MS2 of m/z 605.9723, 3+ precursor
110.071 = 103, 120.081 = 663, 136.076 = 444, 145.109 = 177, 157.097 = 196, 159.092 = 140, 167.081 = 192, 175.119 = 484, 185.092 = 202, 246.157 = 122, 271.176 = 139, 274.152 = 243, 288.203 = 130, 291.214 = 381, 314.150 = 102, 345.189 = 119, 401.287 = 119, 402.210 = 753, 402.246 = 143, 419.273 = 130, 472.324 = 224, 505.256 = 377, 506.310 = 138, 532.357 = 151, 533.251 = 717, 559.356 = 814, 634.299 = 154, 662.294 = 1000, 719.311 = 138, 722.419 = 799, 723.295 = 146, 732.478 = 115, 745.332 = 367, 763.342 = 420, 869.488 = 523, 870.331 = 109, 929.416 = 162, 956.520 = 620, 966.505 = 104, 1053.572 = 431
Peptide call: [iTRAQ4plex]-EAGMETPSFYSALLR [confident, 99%]
Mods: an iTRAQ 4-plex tag on the N-terminus | Calculated monoisotopic mass: 1814.8995 Da | Precursor mass error: -2.4 ppm | Matched intensity: 85% | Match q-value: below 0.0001 | Protein match: EF-hand calcium-binding domain-containing protein 6 (Efcab6, Q6P1E8) | Protein positions: 1428-1442 | Residues the ladder does not order: none
Fragment ions:
110.071 = 103 (unassigned), 120.081 = 663 (imm(F)), 136.076 = 444 (imm(Y)), 145.109 = 177 (tag ion), 157.097 = 196 (internal PS-CO), 159.092 = 140 (unassigned), 167.081 = 192 (internal PS-H2O), 175.119 = 484 (y1+), 185.092 = 202 (internal PS), 246.157 = 122 (a1+), 271.176 = 139 (y2-NH3+), 274.152 = 243 (b1+), 288.203 = 130 (y2+), 291.214 = 381 (unassigned), 314.150 = 102 (unassigned), 345.189 = 119 (b2+), 401.287 = 119 (y3+), 402.210 = 753 (b3+), 402.246 = 143 (unassigned), 419.273 = 130 (unassigned), 472.324 = 224 (y4+), 505.256 = 377 (a4+), 506.310 = 138 (unassigned), 532.357 = 151 (unassigned), 533.251 = 717 (b4+), 559.356 = 814 (y5+), 634.299 = 154 (a5+), 662.294 = 1000 (b5+), 719.311 = 138 (unassigned), 722.419 = 799 (y6+), 723.295 = 146 (unassigned), 732.478 = 115 (unassigned), 745.332 = 367 (b6-H2O+), 763.342 = 420 (b6+), 869.488 = 523 (y7+), 870.331 = 109 (unassigned), 929.416 = 162 (b8-H2O+), 956.520 = 620 (y8+), 966.505 = 104 (unassigned), 1053.572 = 431 (y9+)

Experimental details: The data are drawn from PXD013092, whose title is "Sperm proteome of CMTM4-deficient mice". The sample derives from Mus musculus. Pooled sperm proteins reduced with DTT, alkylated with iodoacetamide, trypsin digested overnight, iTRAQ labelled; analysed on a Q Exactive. The sample: material: sperm; itraq mix: Cmtm4 knockout and wild type. The proteins had been digested by trypsin. These spectra were measured on Q Exactive.